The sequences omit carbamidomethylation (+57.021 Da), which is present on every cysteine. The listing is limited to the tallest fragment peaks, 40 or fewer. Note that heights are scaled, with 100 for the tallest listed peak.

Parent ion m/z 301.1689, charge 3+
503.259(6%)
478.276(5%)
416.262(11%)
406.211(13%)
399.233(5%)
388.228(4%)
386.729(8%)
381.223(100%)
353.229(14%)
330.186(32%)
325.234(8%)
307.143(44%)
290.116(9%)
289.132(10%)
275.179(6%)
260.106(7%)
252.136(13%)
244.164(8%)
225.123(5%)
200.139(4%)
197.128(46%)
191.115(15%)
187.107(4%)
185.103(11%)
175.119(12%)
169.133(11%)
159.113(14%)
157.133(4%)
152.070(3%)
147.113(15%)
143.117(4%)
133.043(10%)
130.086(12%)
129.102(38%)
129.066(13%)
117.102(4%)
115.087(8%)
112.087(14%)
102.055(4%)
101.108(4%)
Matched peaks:
m/z 381.223: b3-H2O
m/z 197.128: internal-PV
m/z 307.143: y2
m/z 129.102: y1-H2O
m/z 330.186: y5++
m/z 147.113: y1
m/z 191.115: b3-H2O++
m/z 112.087: R-NH3 immonium
m/z 353.229: internal-RPV
m/z 406.211: y3
m/z 252.136: y4++
m/z 130.086: y1-NH3
m/z 169.133: internal-PV-CO
m/z 289.132: y2-H2O
m/z 133.043: C(cam) immonium
m/z 290.116: y2-NH3
m/z 386.729: y6++
m/z 260.106: internal-VC
m/z 503.259: y4
m/z 478.276: b4-H2O
m/z 399.233: b3
m/z 225.123: b2-H2O
m/z 101.108: K immonium
m/z 102.055: a1
Candidate sequences:
  EIRPVCK	0.99
Modified residues: only the fixed ones; Formula: C38H68N12O11S; Precursor error: -0.3 ppm; Measured neutral mass: 900.485 Da; Order not fixed by the main ion series: none

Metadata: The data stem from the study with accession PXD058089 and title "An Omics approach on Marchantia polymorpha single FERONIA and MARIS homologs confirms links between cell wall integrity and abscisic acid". Sample source (organism): Marchantia polymorpha. Experimental condition: run type: fraction series; material: thallus with rhizoids; pooled conditions: Tak-1, Tak-2, Mpfer-1, Mpmri-1; extract: strong cation exchange fractionation; fraction: SCX fraction 8. Protease: trypsin. Acquired on Q Exactive Plus with HCD.